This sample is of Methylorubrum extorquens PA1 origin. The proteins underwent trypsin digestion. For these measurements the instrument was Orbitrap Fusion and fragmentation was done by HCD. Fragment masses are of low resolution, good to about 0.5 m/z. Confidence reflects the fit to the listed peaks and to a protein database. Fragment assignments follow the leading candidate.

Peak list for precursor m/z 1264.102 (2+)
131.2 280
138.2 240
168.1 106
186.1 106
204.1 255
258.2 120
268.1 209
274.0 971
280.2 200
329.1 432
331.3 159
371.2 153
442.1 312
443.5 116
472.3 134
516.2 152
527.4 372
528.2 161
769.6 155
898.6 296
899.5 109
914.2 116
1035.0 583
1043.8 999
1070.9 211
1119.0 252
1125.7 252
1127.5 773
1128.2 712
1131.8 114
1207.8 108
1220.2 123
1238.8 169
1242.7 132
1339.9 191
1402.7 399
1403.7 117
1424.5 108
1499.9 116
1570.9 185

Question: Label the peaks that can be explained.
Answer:
  331.3 y3
  371.2 b3
  442.1 b4
  527.4 y5
  528.2 y5 13C
  769.6 y7
  898.6 y8
  899.5 y8 13C
  1043.8 y18(2+)
  1125.7 y10
  1127.5 y20(2+)
  1207.8 y21(2+)
  1238.8 y11
  1339.9 y12
  1402.7 b12
  1403.7 b12 13C
  1499.9 y13
  1570.9 y14

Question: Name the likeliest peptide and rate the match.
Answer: IC[+57.0215]PAPC[+57.0215]EEAC[+57.0215]TLNLENQPVAIK
Assignment confidence: confident

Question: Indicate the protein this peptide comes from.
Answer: Glutamate synthase subunit beta (KEC54_18005, A0AAX3WBY2), residues 98 to 119; number of other genes with the same peptide: 1.